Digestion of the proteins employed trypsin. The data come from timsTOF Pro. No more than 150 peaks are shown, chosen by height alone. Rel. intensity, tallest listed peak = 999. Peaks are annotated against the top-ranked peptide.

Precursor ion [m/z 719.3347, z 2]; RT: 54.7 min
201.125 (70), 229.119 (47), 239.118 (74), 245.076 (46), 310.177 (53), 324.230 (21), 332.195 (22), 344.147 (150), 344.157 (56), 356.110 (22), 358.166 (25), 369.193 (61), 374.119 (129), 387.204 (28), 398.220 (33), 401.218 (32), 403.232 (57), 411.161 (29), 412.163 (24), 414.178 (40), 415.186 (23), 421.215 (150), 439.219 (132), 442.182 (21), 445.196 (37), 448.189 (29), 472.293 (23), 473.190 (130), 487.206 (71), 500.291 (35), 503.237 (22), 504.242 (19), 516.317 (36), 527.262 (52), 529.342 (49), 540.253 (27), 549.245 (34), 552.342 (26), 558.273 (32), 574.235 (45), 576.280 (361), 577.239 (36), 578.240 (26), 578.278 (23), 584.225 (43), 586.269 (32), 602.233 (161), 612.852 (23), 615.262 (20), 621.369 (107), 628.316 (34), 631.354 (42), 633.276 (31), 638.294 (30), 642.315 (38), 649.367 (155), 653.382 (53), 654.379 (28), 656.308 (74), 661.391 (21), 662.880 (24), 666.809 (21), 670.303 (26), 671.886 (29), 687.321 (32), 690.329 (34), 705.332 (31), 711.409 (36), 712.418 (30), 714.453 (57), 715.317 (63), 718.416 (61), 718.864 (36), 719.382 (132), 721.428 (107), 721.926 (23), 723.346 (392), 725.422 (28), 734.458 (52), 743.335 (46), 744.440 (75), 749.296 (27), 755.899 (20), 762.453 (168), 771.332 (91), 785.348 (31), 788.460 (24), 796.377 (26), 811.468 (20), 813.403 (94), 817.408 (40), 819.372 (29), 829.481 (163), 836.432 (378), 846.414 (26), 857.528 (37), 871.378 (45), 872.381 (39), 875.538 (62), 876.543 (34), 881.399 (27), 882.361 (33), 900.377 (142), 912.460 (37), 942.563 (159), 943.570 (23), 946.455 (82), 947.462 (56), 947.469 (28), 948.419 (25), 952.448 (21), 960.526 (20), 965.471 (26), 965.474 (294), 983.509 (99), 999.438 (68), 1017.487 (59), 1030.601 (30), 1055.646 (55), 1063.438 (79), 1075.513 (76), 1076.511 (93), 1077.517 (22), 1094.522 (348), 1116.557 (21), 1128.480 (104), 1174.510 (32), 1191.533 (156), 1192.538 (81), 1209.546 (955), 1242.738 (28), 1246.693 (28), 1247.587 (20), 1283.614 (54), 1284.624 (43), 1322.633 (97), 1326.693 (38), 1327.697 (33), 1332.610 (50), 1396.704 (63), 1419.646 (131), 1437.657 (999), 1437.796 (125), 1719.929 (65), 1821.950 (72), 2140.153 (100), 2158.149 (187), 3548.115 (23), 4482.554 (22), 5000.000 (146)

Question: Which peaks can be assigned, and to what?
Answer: 310.18 y2+ +YK, 439.22 y3+ +E, 576.28 y4+ +H, 723.35 y5+ +F, 836.43 y6+ +L, 965.47 y7+ +E, 1094.52 y8+ +E, 1209.55 y9+ +D, 1322.63 y10+ +I, 229.12 b2+ +DI, 344.15 b3+ +D, 473.19 b4+ +E, 602.23 b5+ +E, 715.32 b6+ +L, 999.44 b8+ +FH, 1128.48 b9+ +E, 558.27 y4-H2O+, 705.33 y5-H2O+, 1076.51 y8-H2O+, 1191.53 y9-H2O+, 584.23 b5-H2O+, 201.13 a2+, 445.20 a4+, 574.24 a5+, 687.32 a6+, 1437.66 parent+, 245.08 internal DE, 356.11 internal DEE-H2O, 374.12 internal DEE, 398.22 internal LFH, 414.18 internal FHE, 487.21 internal IDEE, 527.26 internal ELFH, 577.24 internal FHEY, 415.19 internal FHE 13C, 578.24 internal FHEY 13C, 1077.52 y8-H2O+ 13C, 1192.54 y9-H2O+ 13C

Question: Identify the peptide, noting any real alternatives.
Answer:
1) DIDEELFHEYK (confidence 99%)

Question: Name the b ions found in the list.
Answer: b2, b3, b4, b5, b6, b8 and b9.

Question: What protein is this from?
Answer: NAD(P)H-hydrate epimerase (EDS130_LOCUS20001, A0A815AUP7, Adineta ricciae), residues 16 to 26 (shared; other genes: 1).

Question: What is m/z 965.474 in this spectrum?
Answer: m/z 965.474 is due to y7+, that is, the last 7 residues (ELFHEYK), charge 1+.